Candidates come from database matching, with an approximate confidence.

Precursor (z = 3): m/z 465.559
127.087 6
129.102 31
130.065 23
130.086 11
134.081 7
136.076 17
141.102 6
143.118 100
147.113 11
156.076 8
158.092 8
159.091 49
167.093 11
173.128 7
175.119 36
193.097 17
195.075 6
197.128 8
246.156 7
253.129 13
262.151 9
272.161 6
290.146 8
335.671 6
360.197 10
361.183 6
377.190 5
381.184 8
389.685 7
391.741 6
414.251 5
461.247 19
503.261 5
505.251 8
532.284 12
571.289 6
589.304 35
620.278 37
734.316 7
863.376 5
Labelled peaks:
| m/z | ion |
|---|---|
| 136.076 | imm Y |
| 158.092 | y1-NH3 |
| 159.091 | imm W |
| 175.119 | y1 |
| 246.156 | y2 |
| 253.129 | b3²⁺ |
| 360.197 | y3 |
| 377.190 | b2 |
| 461.247 | y4 |
| 505.251 | b3 |
| 532.284 | y5 |
| 571.289 | y6-H2O |
| 589.304 | y6 |
| 620.278 | b4 |
| 863.376 | b6 |
Likeliest peptide: (+57.02)-RYQDWGATNAR
Confidence: moderate
Precursor neutral mass: 1393.655 Da

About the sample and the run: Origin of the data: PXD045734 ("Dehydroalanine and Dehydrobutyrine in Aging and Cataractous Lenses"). Taxonomy: Homo sapiens. Protease used: trypsin. These are HCD spectra acquired on Q Exactive.